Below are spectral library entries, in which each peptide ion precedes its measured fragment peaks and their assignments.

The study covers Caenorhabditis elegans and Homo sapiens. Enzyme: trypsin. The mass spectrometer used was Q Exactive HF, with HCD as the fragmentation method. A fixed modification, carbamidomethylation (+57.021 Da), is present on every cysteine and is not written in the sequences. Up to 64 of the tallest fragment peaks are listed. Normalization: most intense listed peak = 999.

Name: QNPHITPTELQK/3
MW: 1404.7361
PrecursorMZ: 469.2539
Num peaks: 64
101.071 647 a1
102.056 294 imm E
110.071 466 imm H
115.051 159
120.081 438
129.066 167
129.102 999 y1-H2O
130.086 444 y1-NH3
133.061 150
136.062 136
136.076 337
145.097 522
147.113 691 y1
152.057 137
157.098 170
166.061 134
171.113 149 internal TP-CO
173.093 282
175.120 277
181.061 380
181.098 137 internal TP-H2O
198.088 363
199.108 156 internal TP
201.124 141
204.135 135
207.126 207 internal PH-CO
215.140 163 internal IT
216.112 175
223.156 129 internal HI-CO
225.098 199 b2-H2O
226.082 310 b2-NH3
230.109 179 b4-H2O²⁺
231.099 135 internal TE
235.119 601 internal PH
240.134 161
242.150 165 internal LQ
249.099 157
251.150 159 internal HI
257.162 224 y2-H2O
258.145 407 y2-NH3
275.171 289 y2
310.140 153
328.154 220
348.204 141 internal PHI
358.205 272 y6²⁺
379.207 237
388.258 283 y3
432.197 306
441.235 125 internal PTEL
459.208 450 b4-H2O
460.194 590 b4-NH3
477.220 165 b4
517.298 267 y4
545.284 212
573.274 263 b5-NH3
608.290 130
618.346 296 y5
650.363 143
674.324 406 b6-NH3
693.368 135
695.312 310
715.399 511 y6
764.442 235
816.449 200 y7
Estimated confidence: very high, 99%